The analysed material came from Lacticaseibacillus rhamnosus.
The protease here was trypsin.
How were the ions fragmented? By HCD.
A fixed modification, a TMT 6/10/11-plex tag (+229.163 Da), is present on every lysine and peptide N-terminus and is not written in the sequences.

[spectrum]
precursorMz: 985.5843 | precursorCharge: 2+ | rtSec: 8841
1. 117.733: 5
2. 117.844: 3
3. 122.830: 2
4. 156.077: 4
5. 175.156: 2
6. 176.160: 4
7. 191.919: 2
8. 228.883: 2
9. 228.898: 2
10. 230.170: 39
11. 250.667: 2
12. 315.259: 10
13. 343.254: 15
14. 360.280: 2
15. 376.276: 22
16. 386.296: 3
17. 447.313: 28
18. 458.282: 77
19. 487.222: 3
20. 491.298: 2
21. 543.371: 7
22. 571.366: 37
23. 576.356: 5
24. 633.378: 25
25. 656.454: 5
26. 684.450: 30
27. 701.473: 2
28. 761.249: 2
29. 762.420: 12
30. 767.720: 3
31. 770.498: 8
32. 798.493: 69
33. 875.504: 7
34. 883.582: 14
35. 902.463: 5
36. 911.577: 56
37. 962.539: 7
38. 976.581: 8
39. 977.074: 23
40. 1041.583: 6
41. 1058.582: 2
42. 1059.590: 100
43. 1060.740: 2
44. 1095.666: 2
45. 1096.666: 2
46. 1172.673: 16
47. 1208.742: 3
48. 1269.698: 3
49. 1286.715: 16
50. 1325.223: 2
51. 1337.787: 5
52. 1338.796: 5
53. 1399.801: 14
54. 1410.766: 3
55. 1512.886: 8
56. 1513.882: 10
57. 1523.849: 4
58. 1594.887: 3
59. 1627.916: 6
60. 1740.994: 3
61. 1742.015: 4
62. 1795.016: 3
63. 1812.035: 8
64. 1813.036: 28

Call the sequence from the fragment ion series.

Precursor m/z = 985.5843, charge = 2+, neutral mass = 1969.154 Da.

Reading from the C-terminal end, the y series starts at water plus a proton (19.018):
y1 376.276: +357.258 = K(+229.16)
y2 447.313: +71.037 = A
y3 576.356: +129.043 = E
y4 633.378: +57.022 = G
y5 762.420: +129.042 = E
y6 875.504: +113.084 = L/I
y7 962.539: +87.035 = S
y8 1059.590: +97.051 = P
y9 1172.673: +113.083 = L/I
y10 1286.715: +114.042 = N
y11 1399.801: +113.086 = L/I
y12 1512.886: +113.085 = L/I
y13 1627.916: +115.030 = D
Difference between MH+ and the last y ion: 342.25 = L/I with the terminal +229.16

b-ion series, N-terminus onward, starting at 1.007 (a proton):
b1 343.254: +342.247 = L/I with the terminal +229.16
b2 458.282: +115.028 = D
b3 571.366: +113.084 = L/I
b4 684.450: +113.084 = L/I
b5 798.493: +114.043 = N
b6 911.577: +113.084 = L/I
b8 1095.666: +184.089 = maybe P + S; order not shown
b9 1208.742: +113.076 = L/I
b10 1337.787: +129.045 = E
b ion 1523.849: +186.062 = maybe W, or A + D, or E + G; order not shown
b ion 1594.887: +71.038 = A
From the final b ion to the full peptide (MH+, water subtracted): 357.26 = K(+229.16)

Peptide: LDILNLPSLEGEAK | calculated mass: 1969.150 Da. These steps cannot tell L from I.

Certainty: almost certain
Peak identities: 230.170: whole tag, 315.259: a1, 343.254: b1, 376.276: y1, 447.313: y2, 458.282: b2, 543.371: a3, 571.366: b3, 576.356: y3, 633.378: y4, 656.454: a4, 684.450: b4, 762.420: y5, 770.498: a5, 798.493: b5, 875.504: y6, 883.582: a6, 911.577: b6, 962.539: y7, 976.581: precursor-H2O 2+, 977.074: precursor-NH3 2+, 1041.583: y8-H2O, 1059.590: y8, 1095.666: b8, 1096.666: b8 iso1, 1172.673: y9, 1208.742: b9, 1269.698: y10-NH3, 1286.715: y10, 1337.787: b10, 1338.796: b10 iso1, 1399.801: y11, 1512.886: y12, 1513.882: y12 iso1, 1523.849: b12, 1594.887: b13, 1627.916: y13